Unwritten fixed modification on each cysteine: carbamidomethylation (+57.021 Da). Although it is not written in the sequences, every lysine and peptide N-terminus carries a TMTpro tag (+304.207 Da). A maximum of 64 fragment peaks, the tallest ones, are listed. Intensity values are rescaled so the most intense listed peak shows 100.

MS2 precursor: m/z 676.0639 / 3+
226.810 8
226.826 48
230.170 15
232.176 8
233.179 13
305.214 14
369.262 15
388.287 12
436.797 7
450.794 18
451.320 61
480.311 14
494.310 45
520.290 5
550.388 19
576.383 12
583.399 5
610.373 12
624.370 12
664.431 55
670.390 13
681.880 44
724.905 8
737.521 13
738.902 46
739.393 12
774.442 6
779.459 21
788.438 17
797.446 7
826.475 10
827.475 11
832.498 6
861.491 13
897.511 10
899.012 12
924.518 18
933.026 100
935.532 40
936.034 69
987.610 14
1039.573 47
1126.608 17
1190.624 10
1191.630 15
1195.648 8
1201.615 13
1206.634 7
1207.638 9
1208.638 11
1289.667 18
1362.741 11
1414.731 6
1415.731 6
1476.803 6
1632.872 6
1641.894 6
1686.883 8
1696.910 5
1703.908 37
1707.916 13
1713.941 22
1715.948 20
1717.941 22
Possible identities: {"KYSPYDNVK": "very strong"}
Modified residues: only the fixed ones | Elemental formula: C75[13C]21H151N15[15N]6O25 | Bond coverage: 7 of 8 | Protein's organism: Bdellovibrio bacteriovorus | Stretches of unproven order: P4-Y5
Annotation:
cleaved tag: 305.214
b1(2+): 369.262
b2(2+): 450.794
y1: 451.320
b3(2+): 494.310
y6(2+): 520.290
y2: 550.388
b5(2+): 624.370
y3: 664.431
precursor-NH3(3+): 670.390
b6(2+): 681.880
b1: 737.521
b7(2+): 738.902
y4: 779.459
b8(2+): 788.438
y5-H2O: 924.518
b3: 987.610
y6: 1039.573
y7: 1126.608
y8: 1289.667
b6: 1362.741
b7: 1476.803

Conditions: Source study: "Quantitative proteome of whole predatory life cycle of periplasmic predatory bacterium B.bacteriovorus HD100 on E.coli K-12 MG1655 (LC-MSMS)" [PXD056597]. The sample originates from Bdellovibrio bacteriovorus HD100. Conditions of this sample: strain: HD100 and K-12 MG1655; material: cell pellet; genotype: wild type; medium: Ca/HEPES buffer. Digested with trypsin. The experiment used Orbitrap Fusion Lumos as its mass spectrometer.